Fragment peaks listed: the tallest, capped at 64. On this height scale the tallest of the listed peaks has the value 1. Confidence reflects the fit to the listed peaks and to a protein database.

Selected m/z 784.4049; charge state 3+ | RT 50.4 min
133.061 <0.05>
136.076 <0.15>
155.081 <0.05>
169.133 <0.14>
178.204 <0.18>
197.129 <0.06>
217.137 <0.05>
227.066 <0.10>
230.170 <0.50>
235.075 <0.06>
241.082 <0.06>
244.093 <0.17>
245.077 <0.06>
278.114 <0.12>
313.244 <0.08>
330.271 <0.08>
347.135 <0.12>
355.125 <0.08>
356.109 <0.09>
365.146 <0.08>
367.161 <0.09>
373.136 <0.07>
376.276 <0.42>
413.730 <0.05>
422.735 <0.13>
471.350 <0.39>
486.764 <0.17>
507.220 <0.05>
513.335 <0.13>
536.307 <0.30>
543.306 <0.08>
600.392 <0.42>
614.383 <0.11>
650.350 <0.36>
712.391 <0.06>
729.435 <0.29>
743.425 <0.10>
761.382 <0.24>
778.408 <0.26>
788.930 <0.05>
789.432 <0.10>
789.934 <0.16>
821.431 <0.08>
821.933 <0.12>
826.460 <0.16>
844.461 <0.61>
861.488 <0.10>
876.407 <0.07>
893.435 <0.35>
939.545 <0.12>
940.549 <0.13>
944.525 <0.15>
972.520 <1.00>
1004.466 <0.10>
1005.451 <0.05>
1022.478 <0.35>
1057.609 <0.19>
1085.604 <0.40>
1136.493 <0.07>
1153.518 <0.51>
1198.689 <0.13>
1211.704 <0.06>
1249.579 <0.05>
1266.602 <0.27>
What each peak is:
mz,ion
227.066,ED-H2O internal
230.170,tag ion
244.093,DQ internal
245.077,ED internal
330.271,a1
355.125,EDQ-H2O internal
373.136,EDQ internal
376.276,y1
413.730,b5-H2O++
422.735,b5++
471.350,b2
486.764,b6++
536.307,y2
543.306,b7++
600.392,b3
650.350,y3
729.435,b4
761.382,y4-NH3
778.408,y4
844.461,b5
876.407,y12++
893.435,y5
944.525,a6
972.520,b6
1004.466,y6-H2O
1005.451,y6-NH3
1022.478,y6
1057.609,a7
1085.604,b7
1136.493,y7-NH3
1153.518,y7
1198.689,b8
1249.579,y8-NH3
1266.602,y8
First choice: K[+229.1629]LEEDQIIMEDQNC[+57.0215]K[+229.1629] [near certain]
Calculated monoisotopic mass: 2350.1914 Da
Error: +0.6 ppm
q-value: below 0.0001
Residues whose order the peaks leave open: K1-L2

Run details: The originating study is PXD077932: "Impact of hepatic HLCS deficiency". Derived from Mus musculus. Experimental condition: run type: fraction series; material: liver; genotype: Hlcs floxed; time: 24 h fasted; tmt mix: eGFP-injected control and iCre-injected Hlcs liver knockout; fraction: 23. Enzyme: trypsin. Acquired on Orbitrap Fusion Lumos with HCD.